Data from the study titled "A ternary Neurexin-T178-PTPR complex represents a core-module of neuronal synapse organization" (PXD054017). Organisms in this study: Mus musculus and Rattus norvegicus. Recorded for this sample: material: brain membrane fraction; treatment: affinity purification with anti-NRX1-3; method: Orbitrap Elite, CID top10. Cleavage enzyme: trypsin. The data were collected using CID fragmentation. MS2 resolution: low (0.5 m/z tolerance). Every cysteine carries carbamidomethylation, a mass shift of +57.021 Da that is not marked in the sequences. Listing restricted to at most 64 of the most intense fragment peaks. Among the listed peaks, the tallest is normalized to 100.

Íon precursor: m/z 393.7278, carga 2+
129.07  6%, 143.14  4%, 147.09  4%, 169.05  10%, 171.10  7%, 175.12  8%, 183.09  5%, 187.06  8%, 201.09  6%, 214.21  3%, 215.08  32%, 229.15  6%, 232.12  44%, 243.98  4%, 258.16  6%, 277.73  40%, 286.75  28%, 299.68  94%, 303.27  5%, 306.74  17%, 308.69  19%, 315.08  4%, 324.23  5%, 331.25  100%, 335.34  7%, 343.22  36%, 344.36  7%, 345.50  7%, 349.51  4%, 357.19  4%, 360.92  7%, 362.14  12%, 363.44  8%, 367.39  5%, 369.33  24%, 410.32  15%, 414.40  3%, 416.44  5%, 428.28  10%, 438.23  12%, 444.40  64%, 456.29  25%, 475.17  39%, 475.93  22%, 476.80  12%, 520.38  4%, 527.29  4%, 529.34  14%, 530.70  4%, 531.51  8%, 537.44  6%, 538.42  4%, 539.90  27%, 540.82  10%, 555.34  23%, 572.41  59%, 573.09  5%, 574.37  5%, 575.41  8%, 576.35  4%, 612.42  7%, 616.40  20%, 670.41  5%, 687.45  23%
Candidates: {"VDQIVGR": 0.99}
Theoretical neutral mass: 785.4396 Da; Cleavages seen: 6 of 6; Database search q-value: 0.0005; Residues whose order the peaks leave open: none
Annotation: 331.25 -> y3 | 444.40 -> y4 | 572.41 -> y5 | 232.12 -> y2 | 343.22 -> b3 | 215.08 -> b2 | 286.75 -> y5(2+) | 456.29 -> b4 | 555.34 -> b5 | 687.45 -> y6 | 438.23 -> b4-H2O | 428.28 -> a4 | 175.12 -> y1 | 187.06 -> a2 | 612.42 -> b6 | 537.44 -> b5-H2O | 670.41 -> y6-NH3 | 214.21 -> y2-H2O